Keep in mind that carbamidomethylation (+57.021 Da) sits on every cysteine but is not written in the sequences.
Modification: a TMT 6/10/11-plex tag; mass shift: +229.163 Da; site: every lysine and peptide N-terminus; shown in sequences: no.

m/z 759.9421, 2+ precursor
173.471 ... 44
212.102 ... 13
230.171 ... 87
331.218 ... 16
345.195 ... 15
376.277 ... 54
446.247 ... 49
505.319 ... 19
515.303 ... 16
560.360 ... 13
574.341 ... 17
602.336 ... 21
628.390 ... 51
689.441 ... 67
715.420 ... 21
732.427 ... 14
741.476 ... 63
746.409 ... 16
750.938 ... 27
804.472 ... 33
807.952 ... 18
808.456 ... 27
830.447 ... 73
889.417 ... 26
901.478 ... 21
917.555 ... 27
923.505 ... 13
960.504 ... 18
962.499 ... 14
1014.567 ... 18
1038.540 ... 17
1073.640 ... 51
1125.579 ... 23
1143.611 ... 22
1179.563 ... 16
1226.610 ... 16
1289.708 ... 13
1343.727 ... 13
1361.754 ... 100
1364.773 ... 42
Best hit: TDGVIDALEK
How sure: confident, 99%
PTMs: only the fixed ones
Elemental formula: C61[13C]8H117N13[15N]2O22
Theoretical neutral mass: 1517.8707 Da
Bonds covered: 8 of 9
Source protein: Uncharacterized protein (CHLRE_03g199950v5, A0A2K3DZH1)
Location: 154-163
Residues whose order the peaks leave open: G3-V4
Annotation: 230.171 cleaved tag; 331.218 b1; 376.277 y1; 446.247 b2; 505.319 y2; 574.341 a4; 602.336 b4; 689.441 y4; 715.420 b5; 750.938 p-H2O(2+); 804.472 y5; 830.447 b6; 901.478 b7; 917.555 y6; 1014.567 b8; 1073.640 y8; 1143.611 b9

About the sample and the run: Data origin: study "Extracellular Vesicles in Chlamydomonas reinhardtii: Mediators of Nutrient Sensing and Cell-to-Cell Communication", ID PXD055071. Sample origin: Chlamydomonas reinhardtii. Sample conditions: material: extracellular vesicles from culture medium. Digestion enzyme: trypsin. Instrument: Orbitrap Fusion (fragmentation by HCD).